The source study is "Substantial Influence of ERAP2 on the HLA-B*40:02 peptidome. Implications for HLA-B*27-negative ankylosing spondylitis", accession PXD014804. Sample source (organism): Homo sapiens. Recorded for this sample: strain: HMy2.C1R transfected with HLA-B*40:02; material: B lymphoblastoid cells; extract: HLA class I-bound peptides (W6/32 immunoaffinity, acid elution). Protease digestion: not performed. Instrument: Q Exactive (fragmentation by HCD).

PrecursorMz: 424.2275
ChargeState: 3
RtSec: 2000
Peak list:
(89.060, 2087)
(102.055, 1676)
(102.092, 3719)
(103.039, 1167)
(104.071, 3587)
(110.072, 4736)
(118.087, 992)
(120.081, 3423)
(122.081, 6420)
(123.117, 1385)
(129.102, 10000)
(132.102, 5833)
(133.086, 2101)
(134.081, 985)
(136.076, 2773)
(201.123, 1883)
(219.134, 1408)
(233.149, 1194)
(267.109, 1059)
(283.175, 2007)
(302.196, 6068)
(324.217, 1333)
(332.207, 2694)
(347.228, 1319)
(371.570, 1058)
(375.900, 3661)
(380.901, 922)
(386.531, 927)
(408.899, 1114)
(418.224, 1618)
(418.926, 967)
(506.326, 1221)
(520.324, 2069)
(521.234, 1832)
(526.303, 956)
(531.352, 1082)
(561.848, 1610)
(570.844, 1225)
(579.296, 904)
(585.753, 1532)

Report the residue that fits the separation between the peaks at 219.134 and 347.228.
The distance between the peaks is 128.094, which fits the residue mass of lysine (K), 128.095.

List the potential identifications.
HEKDTEAIKSL 99%

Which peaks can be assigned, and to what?
y1 (132.10) | Imm-H (110.07) | y2-H2O (201.12) | Imm-E (102.06) | p-H2O+++ (418.22) | y2 (219.13) | y3 (347.23) | y5 (531.35) | b2 (267.11)

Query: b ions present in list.
b2.

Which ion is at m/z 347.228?
Ion: y3. m/z: 347.228. Corresponds to the last 3 residues (KSL), charge 1+.

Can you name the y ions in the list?
y1, y2, y3 and y5.

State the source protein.
40-kDa huntingtin-associated protein (F8A1, P23610), residues 330 to 340.